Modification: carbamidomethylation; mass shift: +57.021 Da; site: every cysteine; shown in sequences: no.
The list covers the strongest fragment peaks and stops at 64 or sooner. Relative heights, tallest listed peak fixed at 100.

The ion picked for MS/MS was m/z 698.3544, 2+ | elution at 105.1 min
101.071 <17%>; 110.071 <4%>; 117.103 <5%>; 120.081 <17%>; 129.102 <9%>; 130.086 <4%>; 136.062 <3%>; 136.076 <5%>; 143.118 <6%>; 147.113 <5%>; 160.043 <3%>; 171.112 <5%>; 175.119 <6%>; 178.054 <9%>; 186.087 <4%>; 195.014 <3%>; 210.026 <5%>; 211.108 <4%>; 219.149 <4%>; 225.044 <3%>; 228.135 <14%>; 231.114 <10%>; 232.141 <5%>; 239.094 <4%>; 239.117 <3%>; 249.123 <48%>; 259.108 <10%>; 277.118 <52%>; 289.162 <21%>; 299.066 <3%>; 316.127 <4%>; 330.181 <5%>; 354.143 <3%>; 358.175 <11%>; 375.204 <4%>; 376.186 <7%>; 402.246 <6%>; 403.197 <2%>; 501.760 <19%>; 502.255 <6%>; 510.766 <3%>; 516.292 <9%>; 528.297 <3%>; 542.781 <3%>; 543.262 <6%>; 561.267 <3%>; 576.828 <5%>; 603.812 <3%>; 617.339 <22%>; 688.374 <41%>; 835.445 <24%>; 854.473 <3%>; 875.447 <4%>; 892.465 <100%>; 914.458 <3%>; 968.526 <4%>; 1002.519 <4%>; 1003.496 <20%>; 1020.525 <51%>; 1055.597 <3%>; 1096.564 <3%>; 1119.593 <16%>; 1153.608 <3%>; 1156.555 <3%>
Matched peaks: y1+ 175.119, y2+ 232.141, y3+ 289.162, y4+ 402.246, y5+ 516.292, y6+ 617.339, y7+ 688.374, y8+ 835.445, y9+ 892.465, y10+ 1020.525, y10++ 510.766, y11+ 1119.593, b2+ 277.118, b3+ 376.186, b5+ 561.267, y10-H2O+ 1002.519, y10-NH3+ 1003.496, y10-H2O++ 501.760, y10-NH3++ 502.255, b2-H2O+ 259.108, b3-H2O+ 358.175, b5-H2O+ 543.262, a2+ 249.123, IG-CO internal 143.118, IG internal 171.112, QG internal 186.087, VQ internal 228.135, FVQ internal 375.204, imm(Q) 101.071, imm(F) 120.081
Top candidate: EFVQGFATNIGGR, probability 99%
Molecular formula: C62H94N18O19
Precursor error: -0.0 ppm
Share of listed intensity explained: 80%
Bond coverage: 11 of 12
Neutral mass: 1394.694 Da

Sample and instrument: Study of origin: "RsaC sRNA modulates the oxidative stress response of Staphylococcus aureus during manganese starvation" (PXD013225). The material is from Staphylococcus aureus. The study examines how the atypical small RNA RsaC of Staphylococcus aureus controls the oxidative stress response, manganese import and nutritional immunity. Label-free proteomics compared cytoplasmic proteins of tested strains grown for 6 h in BHI or in manganese-depleted (chelex-treated) BHI with or without added MnCl2. Cytoplasmic protein extracts from cells grown 6 h, trypsin digestion, label-free spectral count nanoLC-MS/MS (TripleTOF 5600 or Q Exactive), in triplicate. Sample conditions: material: cytoplasmic proteins; method: label-free nanoLC-MS/MS. The sample was digested using trypsin.